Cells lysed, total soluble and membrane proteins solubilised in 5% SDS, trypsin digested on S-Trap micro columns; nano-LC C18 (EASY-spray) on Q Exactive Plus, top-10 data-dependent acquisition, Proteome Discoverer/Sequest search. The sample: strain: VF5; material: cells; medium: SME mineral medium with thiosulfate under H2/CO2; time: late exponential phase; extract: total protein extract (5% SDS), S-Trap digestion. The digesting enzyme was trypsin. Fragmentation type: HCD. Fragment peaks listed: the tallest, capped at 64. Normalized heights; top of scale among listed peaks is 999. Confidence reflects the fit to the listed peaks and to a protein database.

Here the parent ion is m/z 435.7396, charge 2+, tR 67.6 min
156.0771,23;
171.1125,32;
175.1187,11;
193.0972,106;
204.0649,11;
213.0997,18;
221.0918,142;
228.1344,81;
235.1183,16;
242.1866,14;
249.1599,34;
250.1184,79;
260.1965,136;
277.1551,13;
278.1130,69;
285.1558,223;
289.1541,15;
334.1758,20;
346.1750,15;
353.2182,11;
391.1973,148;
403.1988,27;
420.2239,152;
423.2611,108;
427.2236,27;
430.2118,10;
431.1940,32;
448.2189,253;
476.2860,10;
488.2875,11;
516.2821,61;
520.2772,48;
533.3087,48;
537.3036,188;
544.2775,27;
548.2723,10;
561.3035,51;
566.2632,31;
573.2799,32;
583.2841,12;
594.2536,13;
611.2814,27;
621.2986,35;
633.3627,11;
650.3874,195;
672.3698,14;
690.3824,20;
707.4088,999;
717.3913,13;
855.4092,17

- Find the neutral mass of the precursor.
  Taking the proton mass 1.00728 off the m/z and then multiplying by 2 gives 869.465 Da.

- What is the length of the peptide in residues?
  The peptide has 7 residues.

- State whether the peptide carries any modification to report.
  Nope.

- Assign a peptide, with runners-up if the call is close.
  #1 YGLNYIK (firm, 99%)

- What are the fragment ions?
  y_2 260.1965, y_3 423.2611, y_4 537.3036, y_5 650.3874, y_6 707.4088, b_2 221.0918, b_3 334.1758, b_4 448.2189, b_5 611.2814, y_2-H2O 242.1866, y_4-NH3 520.2772, y_5-NH3 633.3627, y_6-NH3 690.3824, b_4-H2O 430.2118, b_4-NH3 431.1940, b_5-NH3 594.2536, a_2 193.0972, a_4 420.2239, a_5 583.2841, precursor-NH3++ 427.2236, int GL 171.1125, int LN 228.1344, int YI-CO 249.1599, int NY-CO 250.1184, int YI 277.1551, int NY 278.1130, int GLN 285.1558, int LNY 391.1973

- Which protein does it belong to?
  Succinate--CoA ligase [ADP-forming] subunit beta (sucC, O67546), residues 244 to 250.

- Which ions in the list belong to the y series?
  y2, y3, y4, y5 and y6.

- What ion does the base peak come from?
  m/z 707.4088 is y_6: the last 6 residues (GLNYIK), charge 1+.